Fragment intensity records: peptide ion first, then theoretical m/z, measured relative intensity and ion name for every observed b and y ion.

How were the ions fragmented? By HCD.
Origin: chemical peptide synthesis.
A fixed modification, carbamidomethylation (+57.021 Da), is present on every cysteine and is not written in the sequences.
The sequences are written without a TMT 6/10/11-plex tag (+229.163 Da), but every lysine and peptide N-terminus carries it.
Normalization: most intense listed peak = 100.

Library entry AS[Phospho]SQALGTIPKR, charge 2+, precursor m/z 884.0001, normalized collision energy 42
175.119:100 = y1
301.207:95 = b1
450.795:3 = y6++
468.206:5 = b2
507.337:3 = y7++
532.377:5 = y2
542.856:5 = y8++
629.430:94 = y3
650.401:6 = y10++
683.296:7 = b4
742.514:21 = y4
754.333:9 = b5
843.561:13 = y5
867.417:4 = b6
900.583:44 = y6
1013.667:22 = y7
1084.704:25 = y8
1212.763:7 = y9
1299.795:16 = y10

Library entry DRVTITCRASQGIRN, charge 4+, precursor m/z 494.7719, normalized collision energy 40
133.061:44 = y1
201.627:5 = y3++
251.153:59 = b2++
289.162:7 = y2
345.197:100 = b1
351.211:10 = b4++
373.201:8 = y7++
407.753:12 = b5++
411.231:18 = b8+++
451.252:10 = y8++
458.277:38 = b6++
459.267:55 = y4
506.607:28 = b11+++
525.614:68 = b12+++
538.292:20 = b7++
544.630:9 = y14+++
563.309:39 = b13+++
581.791:62 = y10++
587.326:17 = y5
638.333:26 = y11++
674.358:24 = y6
688.857:20 = y12++
738.391:12 = y13++
745.395:19 = y7
787.917:24 = b12++

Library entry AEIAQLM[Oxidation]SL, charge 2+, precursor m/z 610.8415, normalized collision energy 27
132.102:4 = y1
219.134:28 = y2
366.169:29 = y3
430.250:5 = b2
479.253:10 = y4
543.334:18 = b3
607.312:2 = y5
614.371:36 = b4
742.430:100 = b5
855.514:55 = b6
1002.549:13 = b7

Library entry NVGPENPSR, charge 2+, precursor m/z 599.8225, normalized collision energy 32
175.119:77 = y1
344.213:49 = b1
359.204:30 = y3
443.282:45 = b2
473.247:64 = y4
500.303:40 = b3
699.342:24 = y6
726.398:75 = b5
756.363:100 = y7
840.441:96 = b6
855.432:60 = y8
1024.526:49 = b8